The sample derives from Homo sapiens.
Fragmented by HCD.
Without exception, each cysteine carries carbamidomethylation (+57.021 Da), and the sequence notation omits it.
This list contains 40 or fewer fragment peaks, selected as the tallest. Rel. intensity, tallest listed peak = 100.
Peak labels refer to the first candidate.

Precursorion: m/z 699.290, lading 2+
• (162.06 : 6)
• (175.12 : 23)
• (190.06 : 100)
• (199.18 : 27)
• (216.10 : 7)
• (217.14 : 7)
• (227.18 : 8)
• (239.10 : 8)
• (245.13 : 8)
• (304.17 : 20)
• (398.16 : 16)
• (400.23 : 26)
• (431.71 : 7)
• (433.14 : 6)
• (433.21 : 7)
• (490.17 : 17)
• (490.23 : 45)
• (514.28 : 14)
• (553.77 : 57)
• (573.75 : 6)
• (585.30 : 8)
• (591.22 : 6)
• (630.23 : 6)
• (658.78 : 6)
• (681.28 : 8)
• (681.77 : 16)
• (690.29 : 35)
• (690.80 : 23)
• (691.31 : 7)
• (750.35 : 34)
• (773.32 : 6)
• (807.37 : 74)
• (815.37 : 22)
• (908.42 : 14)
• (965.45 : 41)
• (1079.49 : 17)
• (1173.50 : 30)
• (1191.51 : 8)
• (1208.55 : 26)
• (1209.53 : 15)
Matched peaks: {"175.12": "y1 +R", "304.17": "y2 +E", "433.21": "y3 +E", "490.23": "y4 +G", "750.35": "y6 +PY", "807.37": "y7 +G", "908.42": "y8 +T", "965.45": "y9 +G", "1079.49": "y10 +N", "190.06": "b1 +[Acetyl]-M[Oxidation]", "433.14": "b3 +EN", "490.17": "b4 +G", "591.22": "b5 +T", "1191.51": "y11-NH3", "630.23": "b6-H2O", "162.06": "a1", "690.29": "precursor-H2O²⁺", "216.10": "GTG internal"}
Peptide matches: {"[Acetyl]-M[Oxidation]ENGTGPYGEER": "very strong, 99%"}
Modifications: acetylation on the N-terminus and oxidation on M1 | Formula: C56H84N16O24S | Calculated mass: 1396.5565 Da | Source protein: tRNA (guanine(26)-N(2))-dimethyltransferase (TRMT1, Q9NXH9) | Protein positions: 37-48 | Observed mass: 1396.565 Da | Order taken from the database: P7-Y8